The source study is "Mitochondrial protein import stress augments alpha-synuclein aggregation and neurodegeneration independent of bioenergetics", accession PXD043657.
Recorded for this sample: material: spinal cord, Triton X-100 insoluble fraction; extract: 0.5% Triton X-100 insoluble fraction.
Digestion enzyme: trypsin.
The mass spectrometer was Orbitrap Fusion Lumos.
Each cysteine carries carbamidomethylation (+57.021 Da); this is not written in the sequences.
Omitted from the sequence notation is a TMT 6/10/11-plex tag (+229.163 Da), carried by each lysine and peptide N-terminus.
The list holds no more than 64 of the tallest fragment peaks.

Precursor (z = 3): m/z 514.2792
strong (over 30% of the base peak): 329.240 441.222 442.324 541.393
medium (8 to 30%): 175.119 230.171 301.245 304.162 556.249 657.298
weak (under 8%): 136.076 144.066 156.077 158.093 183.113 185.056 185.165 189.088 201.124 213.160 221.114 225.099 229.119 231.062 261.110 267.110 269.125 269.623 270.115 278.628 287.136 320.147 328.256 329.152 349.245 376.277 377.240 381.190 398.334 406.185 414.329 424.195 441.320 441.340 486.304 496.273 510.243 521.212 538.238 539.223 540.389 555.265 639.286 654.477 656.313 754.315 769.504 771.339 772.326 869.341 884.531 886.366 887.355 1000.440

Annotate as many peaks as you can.
ion	m/z
y1-NH3	158.09
y1	175.12
internal-LV-CO	185.17
internal-LD-CO	201.12
internal-LV	213.16
y3++	221.11
internal-LD	229.12
whole tag	230.17
internal-DD	231.06
internal-HE	267.11
y4-H2O++	269.62
y4-NH3++	270.12
y4++	278.63
y2-NH3	287.14
a1	301.25
y2	304.16
y5-H2O++	320.15
y5++	329.15
b1	329.24
a2	414.33
y3-NH3	424.20
y3	441.22
b2	442.32
y4-H2O	538.24
y4-NH3	539.22
b3	541.39
y4	556.25
y5-H2O	639.29
b4	654.48
y5	657.30
y6-H2O	754.32
b5	769.50
y6	772.33
y7-H2O	869.34
b6	884.53
y7	887.36
y8	1000.44

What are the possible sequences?
VLVLDDTN(deam)HER
P(correct): 99%

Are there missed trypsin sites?
Missed sites: 0.

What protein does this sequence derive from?
2',3'-cyclic-nucleotide 3'-phosphodiesterase (Cnp, P16330), residues 117 to 127.

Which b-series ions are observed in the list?
b1, b2, b3, b4, b5 and b6.

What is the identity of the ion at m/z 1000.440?
m/z 1000.440 represents y8, namely the last 8 residues (LDDTNHER), charge 1+.